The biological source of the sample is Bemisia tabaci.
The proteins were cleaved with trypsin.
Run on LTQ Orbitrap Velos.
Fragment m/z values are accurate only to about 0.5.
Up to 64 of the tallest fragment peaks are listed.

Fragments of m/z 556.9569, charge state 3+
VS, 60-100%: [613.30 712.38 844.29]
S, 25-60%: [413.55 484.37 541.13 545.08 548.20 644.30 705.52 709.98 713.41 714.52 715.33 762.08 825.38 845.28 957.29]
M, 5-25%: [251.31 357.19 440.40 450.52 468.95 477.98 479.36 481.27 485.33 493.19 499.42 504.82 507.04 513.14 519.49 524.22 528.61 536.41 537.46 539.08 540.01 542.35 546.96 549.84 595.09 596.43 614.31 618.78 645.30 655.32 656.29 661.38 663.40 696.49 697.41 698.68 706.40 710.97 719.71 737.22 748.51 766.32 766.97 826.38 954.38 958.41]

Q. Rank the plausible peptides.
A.
- HLTEYAEIVESHLK, 0.99

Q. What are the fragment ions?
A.
* 484.37 = y4
* 613.30 = y5
* 712.38 = y6
* 825.38 = y7
* 954.38 = y8
* 477.98 = y8(2+)
* 513.14 = y9(2+)
* 595.09 = y10(2+)
* 709.98 = y12(2+)
* 766.32 = y13(2+)
* 481.27 = b4
* 644.30 = b5
* 844.29 = b7
* 479.36 = b8(2+)
* 705.52 = b12(2+)
* 762.08 = b13(2+)
* 696.49 = b12-18(2+)
* 413.55 = y7(2+) or b7-18(2+)
* 485.33 = y4 iso1
* 614.31 = y5 iso1
* 645.30 = b5 iso1
* 713.41 = y6 iso1
* 845.28 = b7 iso1